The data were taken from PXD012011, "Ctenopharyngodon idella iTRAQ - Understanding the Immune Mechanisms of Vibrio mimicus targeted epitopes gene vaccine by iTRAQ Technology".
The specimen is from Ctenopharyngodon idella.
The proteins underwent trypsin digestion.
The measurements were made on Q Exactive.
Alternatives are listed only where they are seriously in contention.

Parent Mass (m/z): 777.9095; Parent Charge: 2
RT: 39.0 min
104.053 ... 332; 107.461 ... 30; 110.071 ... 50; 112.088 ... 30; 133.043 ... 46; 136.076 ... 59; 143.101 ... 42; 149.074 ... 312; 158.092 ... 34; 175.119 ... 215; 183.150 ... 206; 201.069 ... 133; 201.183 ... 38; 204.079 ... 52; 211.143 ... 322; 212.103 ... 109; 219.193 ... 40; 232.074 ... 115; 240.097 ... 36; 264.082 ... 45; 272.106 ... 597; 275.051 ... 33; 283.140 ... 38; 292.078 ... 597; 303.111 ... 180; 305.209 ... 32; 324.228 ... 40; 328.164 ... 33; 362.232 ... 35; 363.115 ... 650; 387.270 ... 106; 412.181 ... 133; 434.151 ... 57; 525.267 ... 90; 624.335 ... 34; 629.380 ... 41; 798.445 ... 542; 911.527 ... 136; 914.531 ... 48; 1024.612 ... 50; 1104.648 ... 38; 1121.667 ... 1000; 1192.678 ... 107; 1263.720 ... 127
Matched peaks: 104.05 = Imm-M, 112.09 = Imm-R-NH3, 133.04 = Imm-C(cam), 158.09 = y1-NH3, 175.12 = y1, 183.15 = int(PI-CO), 204.08 = int(C[+57.0215]A-CO), 211.14 = int(PI), 212.10 = int(PN), 232.07 = int(C[+57.0215]A), 264.08 = a2, 283.14 = int(PNA), 292.08 = b2, 303.11 = int(C[+57.0215]AA), 324.23 = int(PII), 363.12 = b3, 387.27 = y3, 412.18 = int(PNAE), 434.15 = b4, 525.27 = int(PNAEI), 624.34 = int(PNAEIV), 798.45 = y7, 911.53 = y8, 1024.61 = y9, 1104.65 = y10-NH3, 1121.67 = y10
First choice: MC[+57.0215]AAPIIPNAEIVR
Assignment confidence: 0.99
Elemental formula: C67H115N19O19S2; Share of listed intensity explained: 74%; Bond coverage: 8 of 13; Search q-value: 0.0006; Protein: Putative complement factor h (FH, A0A3Q9U4I2); Position in protein: 383-396; Taxon: Ctenopharyngodon idella; Order not fixed by the main ion series: M1-C2, P8-E11, I12-V13